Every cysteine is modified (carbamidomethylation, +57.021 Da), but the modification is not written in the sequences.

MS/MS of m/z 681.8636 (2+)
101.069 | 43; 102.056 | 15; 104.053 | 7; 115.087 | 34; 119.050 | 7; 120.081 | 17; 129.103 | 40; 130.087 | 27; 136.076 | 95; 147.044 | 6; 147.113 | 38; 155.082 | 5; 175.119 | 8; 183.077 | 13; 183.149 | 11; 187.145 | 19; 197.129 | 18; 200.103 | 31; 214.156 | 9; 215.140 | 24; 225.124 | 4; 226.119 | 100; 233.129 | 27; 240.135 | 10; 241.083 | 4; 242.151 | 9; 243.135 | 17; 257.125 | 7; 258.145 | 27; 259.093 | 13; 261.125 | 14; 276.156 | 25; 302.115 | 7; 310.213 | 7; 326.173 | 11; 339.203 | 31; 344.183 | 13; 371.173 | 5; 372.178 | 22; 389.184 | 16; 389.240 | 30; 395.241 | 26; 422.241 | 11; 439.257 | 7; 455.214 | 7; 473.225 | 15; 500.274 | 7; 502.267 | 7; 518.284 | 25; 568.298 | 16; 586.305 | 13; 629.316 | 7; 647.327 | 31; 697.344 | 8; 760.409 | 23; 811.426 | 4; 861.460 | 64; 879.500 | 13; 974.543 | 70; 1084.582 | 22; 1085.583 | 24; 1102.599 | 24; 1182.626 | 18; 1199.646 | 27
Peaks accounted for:
| m/z | ion |
|---|---|
| 147.11 | y1 +K |
| 276.16 | y2 +E |
| 389.24 | y3 +L |
| 518.28 | y4 +E |
| 647.33 | y5 +E |
| 760.41 | y6 +L |
| 861.46 | y7 +T |
| 974.54 | y8 +L |
| 1102.60 | y9 +Q |
| 1199.65 | y10 +P |
| 261.13 | b2 +YP |
| 389.18 | b3 +Q |
| 502.27 | b4 +L |
| 129.10 | y1-H2O |
| 130.09 | y1-NH3 |
| 258.15 | y2-H2O |
| 500.27 | y4-H2O |
| 629.32 | y5-H2O |
| 1084.58 | y9-H2O |
| 1085.58 | y9-NH3 |
| 1182.63 | y10-NH3 |
| 371.17 | b3-H2O |
| 233.13 | a2 |
| 187.15 | int. LT-CO |
| 197.13 | int. LT-H2O |
| 214.16 | int. QL-CO |
| 215.14 | int. LT |
| 225.12 | int. LE-H2O |
| 226.12 | int. PQ |
| 241.08 | int. EE-H2O |
| 242.15 | int. QL |
| 243.14 | int. LE |
| 259.09 | int. EE |
| 326.17 | int. TLE-H2O |
| 339.20 | int. PQL |
| 344.18 | int. TLE |
| 372.18 | int. LEE |
| 473.23 | int. TLEE |
| 102.06 | E immonium |
| 136.08 | Y immonium |
Best candidate: YPQLTLEELEK (prob. 99%)
Modified residues: none | Molecular formula: C62H99N13O21 | Measured neutral mass: 1361.713 Da | Order taken from the database: none

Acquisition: Sample details: material: cell pellet. The digestion used trypsin. Instrument: Q Exactive.